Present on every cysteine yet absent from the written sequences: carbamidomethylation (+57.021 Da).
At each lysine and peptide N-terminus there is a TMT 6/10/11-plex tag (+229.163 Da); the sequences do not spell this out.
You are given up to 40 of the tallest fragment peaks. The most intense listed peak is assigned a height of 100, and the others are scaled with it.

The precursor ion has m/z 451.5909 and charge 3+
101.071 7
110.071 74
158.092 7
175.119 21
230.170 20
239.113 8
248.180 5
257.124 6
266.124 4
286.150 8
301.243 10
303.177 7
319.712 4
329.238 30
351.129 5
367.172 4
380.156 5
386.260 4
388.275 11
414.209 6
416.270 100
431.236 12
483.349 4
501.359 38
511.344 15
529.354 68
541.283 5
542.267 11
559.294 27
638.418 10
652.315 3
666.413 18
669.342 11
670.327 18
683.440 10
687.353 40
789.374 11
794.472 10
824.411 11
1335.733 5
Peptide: VSLHQQQQR
Assignment confidence: 0.99
Chemical formula: C54[13C]4H98N19[15N]O17
Monoisotopic mass: 1351.7523 Da
Mass error: -1.1 ppm
Bonds covered: 8 of 8
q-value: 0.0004
Protein's organism: Mus musculus
Observed mass: 1351.751 Da
Identified fragments: 416.270 [b2]; 110.071 [imm H]; 529.354 [b3]; 687.353 [y5]; 501.359 [a3]; 329.238 [b1]; 559.294 [y4]; 175.119 [y1]; 230.170 [cleaved tag]; 670.327 [y5-NH3]; 666.413 [b4]; 511.344 [b3-H2O]; 431.236 [y3]; 824.411 [y6]; 388.275 [a2]; 542.267 [y4-NH3]; 301.243 [a1]; 638.418 [a4]; 794.472 [b5]; 286.150 [y2-NH3]; 101.071 [imm Q]; 158.092 [y1-NH3]; 303.177 [y2]; 414.209 [y3-NH3]; 257.124 [internal QQ]; 541.283 [y4-H2O]; 266.124 [internal HQ]

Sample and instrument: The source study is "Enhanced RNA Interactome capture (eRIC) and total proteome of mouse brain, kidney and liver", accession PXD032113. This one is from Mus musculus. Conditions of this sample: strain: C57BL/6J; genotype: wild type. Protein cleavage by trypsin. Acquisition instrument: Orbitrap Fusion Lumos.